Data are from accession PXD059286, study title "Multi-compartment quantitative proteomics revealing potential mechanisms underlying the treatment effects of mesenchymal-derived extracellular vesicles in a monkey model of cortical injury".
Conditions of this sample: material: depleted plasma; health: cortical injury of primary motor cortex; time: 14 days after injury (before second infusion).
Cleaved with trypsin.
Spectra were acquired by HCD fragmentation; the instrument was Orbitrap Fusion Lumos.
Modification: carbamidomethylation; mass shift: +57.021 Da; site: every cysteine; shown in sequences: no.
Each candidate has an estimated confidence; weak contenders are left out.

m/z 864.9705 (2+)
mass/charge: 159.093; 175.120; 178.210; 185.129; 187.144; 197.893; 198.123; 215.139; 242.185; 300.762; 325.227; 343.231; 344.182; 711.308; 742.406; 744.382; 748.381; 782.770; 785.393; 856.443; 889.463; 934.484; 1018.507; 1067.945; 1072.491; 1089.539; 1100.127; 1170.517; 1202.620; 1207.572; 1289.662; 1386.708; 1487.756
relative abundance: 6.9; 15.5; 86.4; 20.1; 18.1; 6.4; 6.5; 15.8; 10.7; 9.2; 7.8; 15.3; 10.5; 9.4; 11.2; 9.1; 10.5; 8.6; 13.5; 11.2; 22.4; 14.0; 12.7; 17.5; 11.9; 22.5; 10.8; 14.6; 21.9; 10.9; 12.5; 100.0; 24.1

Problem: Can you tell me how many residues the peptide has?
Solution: A total of 15 residues.

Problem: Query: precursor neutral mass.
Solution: Evaluating 2 × (m/z − 1.00728) gives 1727.926 Da.

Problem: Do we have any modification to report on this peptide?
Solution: No modification to report.

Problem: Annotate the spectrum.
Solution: 175.120: y1 +R; 889.463: y7; 1018.507: y8 +E; 1089.539: y9 +A; 1202.620: y10 +L; 1289.662: y11 +S; 1386.708: y12 +P; 1487.756: y13 +T; 744.382: y13^2; 242.185: b2 +KI; 343.231: b3 +T; 1072.491: y9-NH3; 325.227: b3-H2O; 856.443: precursor-NH3^2; 185.129: LA internal; 187.144: IT-CO internal; 215.139: IT internal

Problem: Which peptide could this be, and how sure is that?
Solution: KITPSLAEFGFSLYR
P(correct): 99%

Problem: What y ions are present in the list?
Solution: y1, y7, y8, y9, y10, y11, y12 and y13.

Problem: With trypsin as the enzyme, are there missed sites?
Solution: Count: 1. Location: after K1.

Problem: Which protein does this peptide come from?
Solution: Alpha-1-antitrypsin (SERPINA1, F6U0C8), residues 89 to 103 (shared; other genes: 1).

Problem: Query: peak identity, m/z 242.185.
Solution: Ion: b2. m/z: 242.185. Corresponds to the first 2 residues (KI), charge 1+.